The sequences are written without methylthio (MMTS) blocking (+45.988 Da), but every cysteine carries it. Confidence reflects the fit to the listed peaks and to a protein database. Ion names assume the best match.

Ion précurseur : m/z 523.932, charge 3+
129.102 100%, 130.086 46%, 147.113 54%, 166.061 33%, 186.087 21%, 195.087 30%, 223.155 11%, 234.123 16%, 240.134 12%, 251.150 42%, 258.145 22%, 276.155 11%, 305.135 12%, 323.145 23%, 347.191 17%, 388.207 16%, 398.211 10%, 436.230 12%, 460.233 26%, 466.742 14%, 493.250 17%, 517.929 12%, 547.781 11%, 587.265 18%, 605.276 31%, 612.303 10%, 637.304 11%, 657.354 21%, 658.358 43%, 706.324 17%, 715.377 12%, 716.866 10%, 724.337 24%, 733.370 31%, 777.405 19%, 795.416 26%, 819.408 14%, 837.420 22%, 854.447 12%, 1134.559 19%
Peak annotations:
129.10: y1-H2O
130.09: y1-NH3
147.11: y1
186.09: internal GQ
195.09: b2
258.15: y2-H2O
276.16: y2
305.14: b3-H2O
323.15: b3
347.19: y3
436.23: b4
493.25: b5
517.93: prec-H2O^3
547.78: b11^2
587.27: y5-H2O
605.28: y5
612.30: b12^2
637.30: b7
706.32: b8-H2O
716.87: y14^2
724.34: b8
733.37: y6
819.41: b9-H2O
837.42: b9
1134.56: y11
Best hit: HGQLGSGSLKEEAEK 99%
Modifications: none | Formula: C65H108N20O25 | Monoisotopic mass: 1568.7794 Da | Share of listed intensity explained: 66% | Cleavages seen: 13 of 14 | From protein: RCC1-like domain-containing protein (Mp_7g00330, A0AAF6BUP5) | Species: Marchantia polymorpha

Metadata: Biological source: Marchantia polymorpha. Proteins were proteolysed with trypsin. Precursors were fragmented using HCD; instrument: Orbitrap Exploris 480.